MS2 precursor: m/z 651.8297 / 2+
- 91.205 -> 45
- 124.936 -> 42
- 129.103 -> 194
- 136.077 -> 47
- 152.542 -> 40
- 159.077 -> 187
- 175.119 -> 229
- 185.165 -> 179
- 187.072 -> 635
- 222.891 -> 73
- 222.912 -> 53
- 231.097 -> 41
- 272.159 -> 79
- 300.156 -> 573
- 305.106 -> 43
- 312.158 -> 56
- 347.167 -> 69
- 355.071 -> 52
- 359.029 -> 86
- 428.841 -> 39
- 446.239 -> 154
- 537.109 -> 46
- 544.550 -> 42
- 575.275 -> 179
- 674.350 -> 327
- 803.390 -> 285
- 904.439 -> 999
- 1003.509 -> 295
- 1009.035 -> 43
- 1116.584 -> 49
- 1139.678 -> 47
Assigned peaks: 175.12 -> y1 +R | 347.17 -> y3 +GD | 446.24 -> y4 +V | 575.28 -> y5 +E | 674.35 -> y6 +V | 803.39 -> y7 +E | 904.44 -> y8 +T | 1003.51 -> y9 +V | 1116.58 -> y10 +L | 187.07 -> b2 +GE | 300.16 -> b3 +L | 159.08 -> a2 | 272.16 -> a3 | 231.10 -> int(TE)
Possible peptides:
1. GELVTEVEVGDR - 0.99
Modifications: none
Molecular formula: C54H91N15O22
Precursor error: -1.1 ppm
Intensity explained: 78%
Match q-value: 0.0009
Protein: alcohol dehydrogenase (SMACR_02442, A0A8S8ZTK0)
Location: 80-91
Taxon: Sordaria macrospora
Residues the ladder does not order: G1-E2, G10-D11

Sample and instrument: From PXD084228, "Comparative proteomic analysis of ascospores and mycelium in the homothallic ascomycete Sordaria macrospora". The sample under study is from Sordaria macrospora. Sample details: genotype: wild type; medium: SWG medium. Protein cleavage by trypsin. Instrument: Q Exactive HF (fragmentation by HCD).